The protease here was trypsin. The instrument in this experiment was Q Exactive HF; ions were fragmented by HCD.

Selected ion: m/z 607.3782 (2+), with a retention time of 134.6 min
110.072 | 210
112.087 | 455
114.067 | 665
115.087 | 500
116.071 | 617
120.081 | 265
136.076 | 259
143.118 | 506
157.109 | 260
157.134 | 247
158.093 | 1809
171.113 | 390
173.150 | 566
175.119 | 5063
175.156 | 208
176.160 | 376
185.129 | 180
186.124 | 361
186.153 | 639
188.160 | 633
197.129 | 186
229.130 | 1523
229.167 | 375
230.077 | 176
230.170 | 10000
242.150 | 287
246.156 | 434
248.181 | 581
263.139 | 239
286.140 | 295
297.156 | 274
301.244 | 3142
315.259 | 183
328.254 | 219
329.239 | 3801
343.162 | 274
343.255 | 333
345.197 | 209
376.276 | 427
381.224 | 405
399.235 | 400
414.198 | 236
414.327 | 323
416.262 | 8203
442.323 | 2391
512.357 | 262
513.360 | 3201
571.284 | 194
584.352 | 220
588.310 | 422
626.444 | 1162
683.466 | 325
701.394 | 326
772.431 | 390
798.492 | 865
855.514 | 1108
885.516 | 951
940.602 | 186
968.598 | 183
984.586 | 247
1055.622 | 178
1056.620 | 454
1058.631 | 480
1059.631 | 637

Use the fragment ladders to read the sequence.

Precursor neutral mass is 1212.742 Da (m/z 607.3782, charge state 2+).

y ions read from the C-terminal end; the starting point is water plus a proton (19.018):
y1 175.119: +156.101 = R
y2 246.156: +71.037 = A
y4 416.262: +170.106 = a gap (could be A + V, or G + L/I, in either order)
y6 588.310: +172.048 = a gap (could be D + G, in either order)
y7 701.394: +113.084 = L/I
y8 772.431: +71.037 = A
y9 885.516: +113.085 = L/I
Taking the last y ion from MH+ leaves 328.23 = V with the terminal +229.16

The b series goes from the N-terminus, and its starting value is a proton (1.007):
b1 329.239: +328.232 = V with the terminal +229.16
b2 442.323: +113.084 = L/I
b3 513.360: +71.037 = A
b4 626.444: +113.084 = L/I
b5 683.466: +57.022 = G
b6 798.492: +115.026 = D
b7 855.514: +57.022 = G
b8 968.598: +113.084 = L/I
(MH+ - H2O) less the final b ion: 227.14 = a gap (could be A + R, or L/I + N, or Q + V, in either order)

Match: (tmt)-VLAIGDGIAR, calculated mass 1212.739 Da. The mass differences alone cannot distinguish L from I.

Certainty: secure
Peaks accounted for:
230.170: tag ion
416.262: y4
175.119: y1
329.239: b1
513.360: b3
301.244: a1
442.323: b2
158.093: y1-17
229.130: y2-17
626.444: b4
855.514: b7
885.516: y9
798.492: b6
143.118: int IG-28
112.087: immonium R-17
246.156: y2
588.310: y6
399.235: y4-17
171.113: int IG
772.431: y8
701.394: y7
683.466: b5
414.327: a2
286.140: int IGD
242.150: int AIG
343.162: int IGDG
157.109: y1-18
157.134: int LA-28
571.284: y6-17
940.602: a8
968.598: b8
185.129: int LA
230.077: int GDG